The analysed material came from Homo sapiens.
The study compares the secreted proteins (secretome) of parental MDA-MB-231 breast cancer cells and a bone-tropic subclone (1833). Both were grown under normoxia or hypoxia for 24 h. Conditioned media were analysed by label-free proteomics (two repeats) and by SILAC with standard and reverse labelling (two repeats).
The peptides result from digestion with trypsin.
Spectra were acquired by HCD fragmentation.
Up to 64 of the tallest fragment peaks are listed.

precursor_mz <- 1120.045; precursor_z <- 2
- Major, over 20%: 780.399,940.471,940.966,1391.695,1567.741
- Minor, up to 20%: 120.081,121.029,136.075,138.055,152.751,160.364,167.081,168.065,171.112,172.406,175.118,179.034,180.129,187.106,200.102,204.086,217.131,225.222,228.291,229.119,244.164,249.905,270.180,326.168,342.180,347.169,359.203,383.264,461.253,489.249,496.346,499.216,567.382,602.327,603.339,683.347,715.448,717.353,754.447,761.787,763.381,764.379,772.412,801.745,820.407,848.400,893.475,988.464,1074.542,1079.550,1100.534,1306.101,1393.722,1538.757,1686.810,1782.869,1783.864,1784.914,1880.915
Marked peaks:
* 120.081 = imm F
* 136.075 = imm Y
* 175.118 = y1
* 229.119 = b2
* 342.180 = int. PPF
* 489.249 = int. PPFF
* 499.216 = int. PSENA
* 683.347 = y5
* 763.381 = y6-NH3
* 780.399 = y6
* 820.407 = a7
* 848.400 = b7
* 893.475 = y7
* 940.471 = y16++
* 940.966 = y16++ isotope
* 1391.695 = y12
* 1538.757 = y13
* 1782.869 = y15
* 1783.864 = y15 isotope
Candidates:
* IDMPPFFPSENAIPPTFYR [99%]
Mods: none
Observed mass: 2238.075 Da